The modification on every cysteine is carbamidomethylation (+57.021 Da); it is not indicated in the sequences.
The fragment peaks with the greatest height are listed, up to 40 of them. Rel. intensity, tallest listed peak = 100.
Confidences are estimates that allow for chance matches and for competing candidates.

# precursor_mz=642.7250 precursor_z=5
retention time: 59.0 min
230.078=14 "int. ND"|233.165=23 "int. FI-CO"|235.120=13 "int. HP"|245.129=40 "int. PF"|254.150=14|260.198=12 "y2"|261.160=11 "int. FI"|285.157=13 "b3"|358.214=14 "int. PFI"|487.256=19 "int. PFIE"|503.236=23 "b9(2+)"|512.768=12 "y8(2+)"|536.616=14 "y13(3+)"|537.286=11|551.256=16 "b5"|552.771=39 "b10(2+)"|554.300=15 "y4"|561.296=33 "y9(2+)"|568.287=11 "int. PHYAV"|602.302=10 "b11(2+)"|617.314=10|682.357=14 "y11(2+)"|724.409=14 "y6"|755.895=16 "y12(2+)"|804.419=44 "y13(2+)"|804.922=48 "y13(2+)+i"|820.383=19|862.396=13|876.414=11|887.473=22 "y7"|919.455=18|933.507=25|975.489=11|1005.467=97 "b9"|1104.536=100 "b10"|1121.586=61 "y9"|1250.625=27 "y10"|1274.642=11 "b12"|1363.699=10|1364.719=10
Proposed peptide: NAVEHPDIEVVAVNDPFIEPHYAVYMLK
Estimated probability: 99%
Could also be: none close
Chemical formula: C148H221N35O43S
Error: -0.5 ppm
Matched intensity: 84%
Bonds covered: 16 of 27
Precursor neutral mass: 3208.589 Da
Residues the ladder does not order: N1-V3, E4-H5, P6-E9, V13-D15, A23-V24, Y25-M26, L27-K28

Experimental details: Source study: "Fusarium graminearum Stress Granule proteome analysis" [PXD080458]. The sample derives from Fusarium graminearum. Conditions of this sample: extract: stress granule-enriched fraction. Digested with trypsin. Data acquired on Q Exactive.